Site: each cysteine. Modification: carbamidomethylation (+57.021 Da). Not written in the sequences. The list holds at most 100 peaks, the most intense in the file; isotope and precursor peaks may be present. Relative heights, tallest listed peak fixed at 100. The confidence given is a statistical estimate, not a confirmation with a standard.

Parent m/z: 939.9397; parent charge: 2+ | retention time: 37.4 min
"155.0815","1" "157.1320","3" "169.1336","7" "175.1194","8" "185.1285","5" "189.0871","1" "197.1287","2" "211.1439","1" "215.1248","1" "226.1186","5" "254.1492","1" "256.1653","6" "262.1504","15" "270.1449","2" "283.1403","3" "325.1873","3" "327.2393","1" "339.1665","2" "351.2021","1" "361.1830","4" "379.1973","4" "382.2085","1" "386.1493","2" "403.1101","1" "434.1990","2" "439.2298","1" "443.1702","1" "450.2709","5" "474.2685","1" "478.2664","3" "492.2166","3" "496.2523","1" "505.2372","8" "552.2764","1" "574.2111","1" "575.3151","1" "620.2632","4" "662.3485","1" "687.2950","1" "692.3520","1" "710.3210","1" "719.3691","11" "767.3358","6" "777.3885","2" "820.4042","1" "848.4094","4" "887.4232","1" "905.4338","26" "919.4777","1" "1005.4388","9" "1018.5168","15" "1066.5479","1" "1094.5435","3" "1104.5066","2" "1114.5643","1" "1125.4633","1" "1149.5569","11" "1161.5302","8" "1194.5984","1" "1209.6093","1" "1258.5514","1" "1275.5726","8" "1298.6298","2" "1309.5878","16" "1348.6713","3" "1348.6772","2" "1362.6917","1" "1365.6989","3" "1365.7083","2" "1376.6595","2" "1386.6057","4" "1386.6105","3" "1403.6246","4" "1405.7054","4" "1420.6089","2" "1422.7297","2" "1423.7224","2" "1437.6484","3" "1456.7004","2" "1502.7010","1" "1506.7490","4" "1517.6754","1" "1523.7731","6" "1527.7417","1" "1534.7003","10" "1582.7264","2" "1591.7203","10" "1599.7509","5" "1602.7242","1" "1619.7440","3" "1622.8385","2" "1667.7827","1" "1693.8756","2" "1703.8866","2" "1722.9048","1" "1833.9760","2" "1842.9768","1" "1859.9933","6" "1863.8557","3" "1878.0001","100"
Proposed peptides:
1) STVGPQCMLGEGSTLGER	0.99
Mods: only the fixed ones; Chemical formula: C75H127N23O29S2; Monoisotopic mass: 1877.8611 Da; Error: +2.0 ppm; Intensity explained: 31%; Cleavages seen: 15 of 17; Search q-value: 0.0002; Protein: Translation initiation factor eIF2B subunit gamma (LOC112293175, A0A2K1J6L9); Protein positions: 354-371; Order not shown by the fragments: S1-T2, G16-E17
Peak assignments: y1 175.1194, y3 361.1830, y4 474.2685, y5 575.3151, y6 662.3485, y7 719.3691, y8 848.4094, y9 905.4338, y10 1018.5168, y11 1149.5569, y12 1309.5878, y13 1437.6484, y14 1534.7003, y15 1591.7203, b2 189.0871, y9-H2O 887.4232, y13-NH3 1420.6089, y13-H2O^2 710.3210, y14-NH3 1517.6754, b3-H2O 270.1449, b6-H2O 552.2764, VGP internal 254.1492, GPQ internal 283.1403, VGPQ internal 382.2085, PQC internal 386.1493, GPQC internal 443.1702, PQCMLG internal 687.2950

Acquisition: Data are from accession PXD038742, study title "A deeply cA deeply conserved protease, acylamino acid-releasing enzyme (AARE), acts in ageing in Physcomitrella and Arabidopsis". Experimental condition: organism: Physcomitrella patens. Cleavage enzyme: trypsin. Run on Q Exactive.